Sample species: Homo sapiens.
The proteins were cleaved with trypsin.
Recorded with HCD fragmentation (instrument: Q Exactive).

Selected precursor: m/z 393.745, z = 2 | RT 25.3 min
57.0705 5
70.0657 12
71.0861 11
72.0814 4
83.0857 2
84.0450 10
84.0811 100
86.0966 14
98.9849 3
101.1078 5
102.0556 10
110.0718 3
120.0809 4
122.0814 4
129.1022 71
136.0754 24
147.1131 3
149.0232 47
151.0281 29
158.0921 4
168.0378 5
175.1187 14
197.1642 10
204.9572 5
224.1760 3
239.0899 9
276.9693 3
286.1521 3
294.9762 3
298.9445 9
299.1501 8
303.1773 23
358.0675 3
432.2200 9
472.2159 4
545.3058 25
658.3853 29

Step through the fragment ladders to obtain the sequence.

The neutral mass of the precursor (m/z 393.745, 2+) is 785.475 Da.

y series, C-terminal residue first, counted from water plus a proton (19.018):
y1 175.1187: +156.1009 = R
y 303.1773: +128.0586 = tentatively Q, or A + G, order unknown
y 432.2200: +129.0427 = E
y 545.3058: +113.0858 = L/I
y 658.3853: +113.0795 = L/I
Intact peptide (MH+) less the final y ion: 128.10 = K

These steps get as far as KLLE[128.0586 Da]R, leaving the gaps open. Leu and Ile weigh the same, so both are written L.

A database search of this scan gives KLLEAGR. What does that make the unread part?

128.0586: AG, 128.059 by calculation
Calculated mass 785.476 Da; observed 785.475 Da.

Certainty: near certain, 99%
Peak assignments: 175.12 -> y1+, 303.18 -> y3+, 432.22 -> y4+, 545.31 -> y5+, 658.39 -> y6+, 158.09 -> y1-NH3+, 286.15 -> y3-NH3+, 224.18 -> b2-H2O+, 101.11 -> a1+, 84.05 -> immonium E-H2O, 84.08 -> immonium K-NH3, 86.10 -> immonium L/I, 102.06 -> immonium E